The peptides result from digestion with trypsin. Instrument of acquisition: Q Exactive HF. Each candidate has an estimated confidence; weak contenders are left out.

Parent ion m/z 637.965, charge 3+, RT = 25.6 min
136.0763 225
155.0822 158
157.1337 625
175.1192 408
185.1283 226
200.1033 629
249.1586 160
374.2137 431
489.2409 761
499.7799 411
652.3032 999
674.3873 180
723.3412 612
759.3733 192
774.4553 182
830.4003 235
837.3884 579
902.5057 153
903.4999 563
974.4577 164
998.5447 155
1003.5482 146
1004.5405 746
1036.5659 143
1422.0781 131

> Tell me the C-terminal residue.
That is arginine (R).

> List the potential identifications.
  LATDRSDASGTNAYDQAR: 99%

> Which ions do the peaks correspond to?
175.1192	y1 +R
374.2137	y3 +QA
489.2409	y4 +D
652.3032	y5 +Y
723.3412	y6 +A
837.3884	y7 +N
185.1283	b2 +LA
759.3733	b7
830.4003	b8 +A
974.4577	b10 +SG
157.1337	a2
200.1033	internal QA
136.0763	Y immonium

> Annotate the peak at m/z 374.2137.
The peak at m/z 374.2137 comes from y3, that is, the last 3 residues (QAR), charge 1+.

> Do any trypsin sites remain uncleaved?
The number of missed sites is 1: after R5.

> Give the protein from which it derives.
Xylulokinase (xylB, A0ACD4B4R0, Microbacterium maritypicum), residues 168 to 185.

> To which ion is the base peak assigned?
The ion observed at m/z 652.3032 is y5. It represents the last 5 residues (YDQAR), charge 1+.